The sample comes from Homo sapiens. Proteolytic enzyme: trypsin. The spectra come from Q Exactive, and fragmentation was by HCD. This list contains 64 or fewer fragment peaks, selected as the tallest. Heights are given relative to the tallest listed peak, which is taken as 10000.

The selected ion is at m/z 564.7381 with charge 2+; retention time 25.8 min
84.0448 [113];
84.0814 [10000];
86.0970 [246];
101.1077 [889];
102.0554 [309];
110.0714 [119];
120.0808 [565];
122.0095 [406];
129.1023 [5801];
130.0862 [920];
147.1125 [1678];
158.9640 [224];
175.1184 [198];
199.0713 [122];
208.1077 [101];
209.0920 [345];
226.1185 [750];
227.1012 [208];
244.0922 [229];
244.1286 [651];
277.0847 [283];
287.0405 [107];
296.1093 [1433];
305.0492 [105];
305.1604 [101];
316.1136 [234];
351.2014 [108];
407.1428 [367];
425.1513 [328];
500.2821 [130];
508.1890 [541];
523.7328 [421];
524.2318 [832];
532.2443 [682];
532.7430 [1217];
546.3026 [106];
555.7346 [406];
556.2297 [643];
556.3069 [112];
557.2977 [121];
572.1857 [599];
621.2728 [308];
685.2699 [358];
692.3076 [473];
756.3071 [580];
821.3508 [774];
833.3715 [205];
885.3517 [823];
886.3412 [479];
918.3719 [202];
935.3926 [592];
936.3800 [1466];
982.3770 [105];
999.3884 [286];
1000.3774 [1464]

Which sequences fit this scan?
#1 KN(deam)EALM(ox)EC(mmts)K [99%]

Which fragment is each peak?
84.0814  K-NH3 immonium
129.1023  y1-H2O
147.1125  y1
936.3800  y8-CH4SO
1000.3774  y8
296.1093  y2
532.7430  prec-CH4SO++
130.0862  y1-NH3
101.1077  a1
885.3517  y7
821.3508  y7-CH4SO
226.1185  b2-H2O
244.1286  b2
556.2297  prec-NH3++
572.1857  y4
756.3071  y6
508.1890  y4-CH4SO
692.3076  y6-CH4SO
555.7346  prec-H2O++
407.1428  y3-H2O
685.2699  y5
425.1513  y3
102.0554  E immonium
621.2728  y5-CH4SO
86.0970  L/I immonium
316.1136  int(N(deam)EA)
227.1012  b2-NH3
833.3715  b7
918.3719  b8-CH4SO
557.2977  b5
84.0448  E-H2O immonium

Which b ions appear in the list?
b2, b5 and b7.

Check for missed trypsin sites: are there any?
1 missed, following K1.

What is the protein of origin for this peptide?
PHD finger protein 3 (PHF3, Q92576), residues 269 to 277.

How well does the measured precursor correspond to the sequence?
The mass error is -3.9 ppm, as the calculated m/z is 564.7403.